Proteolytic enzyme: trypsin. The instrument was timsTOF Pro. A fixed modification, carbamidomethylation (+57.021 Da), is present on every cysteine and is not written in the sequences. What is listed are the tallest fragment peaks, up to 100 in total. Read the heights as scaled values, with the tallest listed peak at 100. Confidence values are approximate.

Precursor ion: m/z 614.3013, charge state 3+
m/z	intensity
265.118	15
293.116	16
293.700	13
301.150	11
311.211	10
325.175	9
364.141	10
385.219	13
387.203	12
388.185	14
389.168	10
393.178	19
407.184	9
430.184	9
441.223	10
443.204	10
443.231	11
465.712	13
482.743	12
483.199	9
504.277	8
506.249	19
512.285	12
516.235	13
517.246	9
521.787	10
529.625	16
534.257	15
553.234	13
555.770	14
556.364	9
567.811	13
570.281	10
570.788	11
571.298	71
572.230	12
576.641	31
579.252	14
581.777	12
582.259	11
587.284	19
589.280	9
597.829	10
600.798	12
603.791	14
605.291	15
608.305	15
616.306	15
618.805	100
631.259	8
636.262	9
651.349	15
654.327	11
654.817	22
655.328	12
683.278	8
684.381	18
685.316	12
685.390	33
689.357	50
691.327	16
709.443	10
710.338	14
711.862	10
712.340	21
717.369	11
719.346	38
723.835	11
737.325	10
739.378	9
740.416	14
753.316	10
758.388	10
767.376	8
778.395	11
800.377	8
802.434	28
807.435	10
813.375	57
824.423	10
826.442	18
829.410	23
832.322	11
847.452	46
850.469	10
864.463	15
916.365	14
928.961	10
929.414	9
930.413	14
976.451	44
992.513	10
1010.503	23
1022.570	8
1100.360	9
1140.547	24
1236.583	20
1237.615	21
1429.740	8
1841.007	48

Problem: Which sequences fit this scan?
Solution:
1) QIYEAPEYYLWTHK (confidence 99%)

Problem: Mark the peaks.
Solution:
y3: 385.219
b3-H2O: 387.203
b3-NH3: 388.185
b4: 534.257
y8²⁺: 570.281
y8²⁺ M+1: 570.788
y4: 571.298
b5-H2O: 587.284
b5: 605.291
p-H2O³⁺: 608.305
y9²⁺: 618.805
y10²⁺: 654.327
y5: 684.381
b6-NH3: 685.316
y11-NH3²⁺: 710.338
y12²⁺: 800.377
b7-H2O: 813.375
y6: 847.452
b8-H2O: 976.451
y7-H2O: 992.513
y7: 1010.503
y9: 1236.583

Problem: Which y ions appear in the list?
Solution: y3, y4, y5, y6, y7, y8, y9, y10 and y12.